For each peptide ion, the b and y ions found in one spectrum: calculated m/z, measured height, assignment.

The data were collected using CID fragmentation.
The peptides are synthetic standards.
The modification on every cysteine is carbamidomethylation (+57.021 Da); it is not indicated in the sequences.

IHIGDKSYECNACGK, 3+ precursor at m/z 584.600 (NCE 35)
204.134 1 y2
211.132 1 b4^2+
218.105 1 y4^2+
251.150 16 b2
275.126 1 y5^2+
332.692 1 b6^2+
355.141 1 y6^2+
364.165 9 y3
364.234 9 b3
376.208 1 b7^2+
419.663 1 y7^2+
421.256 1 b4
435.202 1 y4
457.740 1 b8^2+
501.194 1 y8^2+
522.261 1 b9^2+
536.283 2 b5
544.710 1 y9^2+
549.245 3 y5
602.277 1 b10^2+
608.758 2 y10^2+
659.298 1 b11^2+
664.378 1 b6
666.271 2 y11^2+
694.782 34 y12^2+
694.817 34 b12^2+
709.276 4 y6
751.324 100 y13^2+
751.410 100 b7
774.832 1 b13^2+
803.343 1 b14^2+
819.854 2 y14^2+
838.318 3 y7
914.473 1 b8
1001.382 1 y8
1043.516 1 b9
1088.414 2 y9
1203.546 1 b10
1216.509 1 y10
1317.589 1 b11
1331.536 1 y11
1388.557 1 y12
1388.626 1 b12

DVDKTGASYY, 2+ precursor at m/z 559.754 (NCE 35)
182.081 18 y1
215.103 21 b2
308.650 1 b6^2+
330.130 6 b3
345.145 19 y2
395.193 1 y7^2+
432.177 19 y3
452.706 1 y8^2+
458.225 7 b4
469.217 6 b9^2+
502.240 1 y9^2+
503.214 4 y4
616.294 6 b6
661.283 17 y6
687.331 28 b7
774.363 20 b8
789.378 11 y7
904.405 100 y8
937.426 65 b9

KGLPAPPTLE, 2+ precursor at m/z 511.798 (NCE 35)
148.060 9 y1
186.124 1 b2
234.152 1 b5^2+
261.145 21 y2
299.208 20 b3
331.205 1 b7^2+
362.192 1 y3
381.729 2 b8^2+
396.261 5 b4
438.271 19 b9^2+
459.245 8 y4
467.298 97 b5
556.298 100 y5
564.350 9 b6
627.335 5 y6
661.403 2 b7
724.388 32 y7
762.451 47 b8
837.472 2 y8
875.535 90 b9
894.493 1 y9

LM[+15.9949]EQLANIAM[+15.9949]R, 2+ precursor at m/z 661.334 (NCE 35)
261.127 13 b2
322.154 15 y2
346.181 1 y6^2+
390.169 13 b3
393.191 61 y3
506.276 30 y4
518.228 21 b4
531.274 5 y9^2+
604.792 21 y10^2+
620.318 100 y5
631.312 52 b5
691.356 98 y6
702.349 32 b6
804.440 52 y7
816.392 15 b7
929.476 37 b8
932.498 27 y8
1000.513 13 b9
1061.541 90 y9
1147.549 26 b10
1208.576 1 y10

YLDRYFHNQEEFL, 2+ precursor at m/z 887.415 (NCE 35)
277.155 1 b2
279.170 1 y2
392.182 1 b3
408.213 1 y3
498.240 1 b7^2+
532.246 1 y8^2+
537.255 4 y4
548.283 3 b4
555.262 4 b8^2+
619.291 14 b9^2+
665.314 2 y5
683.812 26 b10^2+
691.828 6 y10^2+
711.346 8 b5
748.334 76 b11^2+
749.341 37 y11^2+
779.357 4 y6
805.884 1 y12^2+
821.868 100 b12^2+
858.414 26 b6
916.416 13 y7
995.473 34 b7
1063.484 4 y8
1109.516 17 b8
1226.548 2 y9
1237.575 11 b9
1366.617 4 b10
1382.649 1 y10
1495.660 2 b11
1497.676 1 y11
1610.760 1 y12

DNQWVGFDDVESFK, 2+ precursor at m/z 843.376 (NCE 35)
230.077 1 b2
294.181 1 y2
358.136 6 b3
381.213 4 y3
510.256 5 y4
522.238 1 y9^2+
544.215 20 b4
571.772 1 y10^2+
609.324 9 y5
643.283 35 b5
664.812 1 y11^2+
700.305 3 b6
724.351 4 y6
728.841 11 y12^2+
785.862 1 y13^2+
839.378 1 y7
847.373 1 b7
962.400 2 b8
986.447 10 y8
1043.468 100 y9
1077.427 1 b9
1142.536 39 y10
1176.496 4 b10
1305.538 4 b11
1328.616 16 y11
1392.570 1 b12
1456.674 1 y12
1539.639 3 b13

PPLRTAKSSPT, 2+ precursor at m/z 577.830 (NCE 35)
195.113 1 b2
217.118 74 y2
260.142 1 y5^2+
304.150 14 y3
308.197 1 b3
318.695 1 b6^2+
346.185 1 y7^2+
382.742 15 b7^2+
391.182 3 y4
424.235 1 y8^2+
426.259 5 b8^2+
464.298 7 b4
469.775 40 b9^2+
480.777 5 y9^2+
518.301 64 b10^2+
519.277 32 y5
529.304 100 y10^2+
565.346 3 b5
590.314 2 y6
636.383 12 b6
691.362 4 y7
764.478 66 b7
847.463 3 y8
851.510 17 b8
938.542 62 b9
960.547 7 y9
1035.595 1 b10
1057.600 18 y10

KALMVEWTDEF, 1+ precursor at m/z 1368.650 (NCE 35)
410.156 1 y3
444.264 2 b4
511.203 1 y4
543.332 16 b5
672.375 24 b6
697.283 4 y5
826.325 2 y6
858.454 38 b7
925.394 3 y7
959.502 32 b8
1056.434 15 y8
1074.529 76 b9
1169.518 3 y9
1203.571 100 b10
1240.555 2 y10